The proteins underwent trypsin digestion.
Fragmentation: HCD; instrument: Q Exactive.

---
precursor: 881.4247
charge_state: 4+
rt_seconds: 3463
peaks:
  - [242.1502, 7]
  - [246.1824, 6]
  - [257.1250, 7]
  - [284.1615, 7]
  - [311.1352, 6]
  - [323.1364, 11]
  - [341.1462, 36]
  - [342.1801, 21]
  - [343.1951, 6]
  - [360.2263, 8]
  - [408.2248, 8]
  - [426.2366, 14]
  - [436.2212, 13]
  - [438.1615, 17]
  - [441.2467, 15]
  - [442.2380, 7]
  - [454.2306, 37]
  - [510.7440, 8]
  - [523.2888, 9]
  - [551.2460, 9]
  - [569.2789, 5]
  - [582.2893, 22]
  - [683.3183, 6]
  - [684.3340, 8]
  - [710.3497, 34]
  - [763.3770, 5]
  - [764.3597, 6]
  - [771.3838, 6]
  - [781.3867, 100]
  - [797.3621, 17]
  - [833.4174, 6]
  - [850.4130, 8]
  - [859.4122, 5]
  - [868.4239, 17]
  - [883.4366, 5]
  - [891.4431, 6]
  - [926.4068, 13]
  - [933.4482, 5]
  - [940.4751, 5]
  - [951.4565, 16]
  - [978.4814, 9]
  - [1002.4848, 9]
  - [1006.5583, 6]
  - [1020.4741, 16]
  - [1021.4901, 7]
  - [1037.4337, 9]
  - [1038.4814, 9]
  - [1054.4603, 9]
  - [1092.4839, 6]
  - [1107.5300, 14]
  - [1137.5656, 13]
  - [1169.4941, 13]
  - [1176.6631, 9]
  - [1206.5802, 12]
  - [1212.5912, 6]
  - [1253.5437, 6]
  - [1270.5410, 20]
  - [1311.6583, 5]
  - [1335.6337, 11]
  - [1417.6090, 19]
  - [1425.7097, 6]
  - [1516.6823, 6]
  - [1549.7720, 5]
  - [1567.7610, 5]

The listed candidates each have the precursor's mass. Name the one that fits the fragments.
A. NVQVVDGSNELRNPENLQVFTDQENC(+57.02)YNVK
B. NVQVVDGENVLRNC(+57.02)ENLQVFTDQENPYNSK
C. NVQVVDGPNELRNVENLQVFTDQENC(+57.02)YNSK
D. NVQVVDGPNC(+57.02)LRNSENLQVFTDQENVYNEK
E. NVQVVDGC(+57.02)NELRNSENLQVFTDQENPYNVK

A = NVQVVDGSNELRNPENLQVFTDQENC(+57.02)YNVK.

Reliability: fairly high
Assigned peaks: {"246.1824": "y2", "323.1364": "internal NPE-H2O", "341.1462": "internal NPE", "342.1801": "b3", "343.1951": "y3-NH3", "360.2263": "y3", "441.2467": "b4", "454.2306": "internal PENL", "523.2888": "y4", "582.2893": "internal PENLQ", "683.3183": "y5", "781.3867": "b8-H2O", "797.3621": "y6", "883.4366": "b16++", "926.4068": "y7", "1037.4337": "y8-NH3", "1054.4603": "y8", "1137.5656": "b11-H2O", "1169.4941": "y9", "1270.5410": "y10", "1311.6583": "b12", "1417.6090": "y11", "1425.7097": "b13", "1516.6823": "y12"}